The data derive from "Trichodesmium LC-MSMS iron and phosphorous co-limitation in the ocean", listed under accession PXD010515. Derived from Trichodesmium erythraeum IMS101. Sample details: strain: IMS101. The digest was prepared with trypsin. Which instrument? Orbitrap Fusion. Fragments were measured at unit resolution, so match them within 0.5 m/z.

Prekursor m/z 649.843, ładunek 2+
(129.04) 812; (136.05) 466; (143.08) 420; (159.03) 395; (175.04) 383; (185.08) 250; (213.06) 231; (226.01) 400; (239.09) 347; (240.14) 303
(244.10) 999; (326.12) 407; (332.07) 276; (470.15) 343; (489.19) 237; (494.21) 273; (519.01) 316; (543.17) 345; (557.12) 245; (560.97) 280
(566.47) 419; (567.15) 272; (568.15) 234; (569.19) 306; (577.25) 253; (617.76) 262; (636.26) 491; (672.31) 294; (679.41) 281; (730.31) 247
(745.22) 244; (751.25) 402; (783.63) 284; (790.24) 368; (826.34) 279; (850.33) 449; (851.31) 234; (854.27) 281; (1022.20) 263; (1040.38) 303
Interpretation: KQYFYPDLPK
Confidence in the match: 0.90
Formula: C64H91N13O16 | Bond coverage: 3 of 9 | Source protein: Aspartyl/glutamyl-tRNA(Asn/Gln) amidotransferase subunit B (gatB, Q10XY9) | Taxon: Trichodesmium erythraeum | Measured neutral mass: 1297.671 Da | Order not shown by the fragments: K1-F4, P6-L8, P9-K10
Labelled peaks:
y2	244.10
y5	569.19
b4	567.15
b5	730.31
y1-H2O	129.04
y2-H2O	226.01
b2-H2O	239.09
Imm-Y	136.05